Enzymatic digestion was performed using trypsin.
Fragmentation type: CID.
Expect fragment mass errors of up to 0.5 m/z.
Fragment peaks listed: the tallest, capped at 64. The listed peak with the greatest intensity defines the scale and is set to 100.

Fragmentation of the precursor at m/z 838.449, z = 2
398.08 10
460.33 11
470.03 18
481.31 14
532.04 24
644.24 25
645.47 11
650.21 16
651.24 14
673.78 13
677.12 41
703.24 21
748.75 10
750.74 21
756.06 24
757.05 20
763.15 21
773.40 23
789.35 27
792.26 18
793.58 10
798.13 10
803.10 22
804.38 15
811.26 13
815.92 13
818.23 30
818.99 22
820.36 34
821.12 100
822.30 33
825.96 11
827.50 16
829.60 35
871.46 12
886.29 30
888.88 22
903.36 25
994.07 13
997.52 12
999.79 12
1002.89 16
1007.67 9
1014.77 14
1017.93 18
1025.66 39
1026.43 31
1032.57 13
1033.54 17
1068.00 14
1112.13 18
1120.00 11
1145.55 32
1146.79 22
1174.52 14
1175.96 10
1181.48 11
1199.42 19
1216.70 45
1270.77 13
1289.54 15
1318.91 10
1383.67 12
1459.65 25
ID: EYLAAELLELAGNAAK (prob. 0.50); else EYLAAEILELAGNAAK (prob. 0.50)
The I/L forms fit the peaks equally well.
Measured neutral mass: 1674.883 Da
Peak annotations for the first candidate: 1216.70 is b11, 677.12 is b6, 829.60 is parent-H2O²⁺, 1145.55 is b10, 886.29 is y9, 903.36 is b8, 644.24 is y7, 773.40 is y8, 1199.42 is y12, 1270.77 is y13, 1032.57 is b9, 1383.67 is y14, 460.33 is y5